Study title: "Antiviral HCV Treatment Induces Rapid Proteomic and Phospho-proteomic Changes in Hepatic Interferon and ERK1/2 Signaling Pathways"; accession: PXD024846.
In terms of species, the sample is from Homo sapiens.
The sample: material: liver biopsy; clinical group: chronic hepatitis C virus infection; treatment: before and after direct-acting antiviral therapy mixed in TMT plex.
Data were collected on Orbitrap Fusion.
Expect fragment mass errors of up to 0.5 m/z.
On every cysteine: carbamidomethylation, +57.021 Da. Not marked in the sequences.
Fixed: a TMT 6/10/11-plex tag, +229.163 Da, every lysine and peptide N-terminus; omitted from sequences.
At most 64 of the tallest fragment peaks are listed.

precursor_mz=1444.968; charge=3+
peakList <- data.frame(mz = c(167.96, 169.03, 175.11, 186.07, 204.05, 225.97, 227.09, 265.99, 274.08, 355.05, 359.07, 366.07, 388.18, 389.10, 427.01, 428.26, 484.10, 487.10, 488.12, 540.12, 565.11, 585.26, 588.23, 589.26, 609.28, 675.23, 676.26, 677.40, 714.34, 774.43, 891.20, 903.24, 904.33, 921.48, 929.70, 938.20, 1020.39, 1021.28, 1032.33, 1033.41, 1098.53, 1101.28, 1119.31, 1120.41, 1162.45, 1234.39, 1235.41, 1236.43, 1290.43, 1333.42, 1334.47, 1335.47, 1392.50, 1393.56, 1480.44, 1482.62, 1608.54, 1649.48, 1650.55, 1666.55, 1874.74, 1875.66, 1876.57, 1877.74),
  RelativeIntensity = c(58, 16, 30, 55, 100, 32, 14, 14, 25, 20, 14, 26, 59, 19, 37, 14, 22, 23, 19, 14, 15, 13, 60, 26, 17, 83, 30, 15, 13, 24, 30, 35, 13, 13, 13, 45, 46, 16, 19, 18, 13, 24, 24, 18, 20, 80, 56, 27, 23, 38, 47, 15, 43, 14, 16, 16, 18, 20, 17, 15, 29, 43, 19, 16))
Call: ENDSSEEVDVFQGSS(+79.97)PVDDIPQEETEEEEVSTVNVR
Estimated probability: 80%
Alternative assignments: ENDSSEEVDVFQGS(+79.97)SPVDDIPQEETEEEEVSTVNVR (20%)
Localization is not certain.
Protein's organism: Homo sapiens
Peak identities (best match):
175.11,y(1)
274.08,y(2)
359.07,b(1)
388.18,y(3)
389.10,y(3) iso1
487.10,y(4)
588.23,y(5) or b(3)
675.23,y(6) or b(4)
774.43,y(7)
891.20,b(6)
903.24,y(8)
904.33,y(8) iso1
938.20,y(16)++
1020.39,b(7)
1021.28,b(7) iso1
1032.33,y(9)
1101.28,b(8)-H2O
1119.31,b(8)
1120.41,b(8) iso1
1234.39,b(9)
1235.41,b(9) iso1
1290.43,y(11)
1333.42,b(10)
1334.47,y(23)++
1480.44,b(11)
1608.54,b(12)
1649.48,y(14)
1650.55,y(14) iso1
1666.55,b(28)-H3PO4++
1874.74,y(16)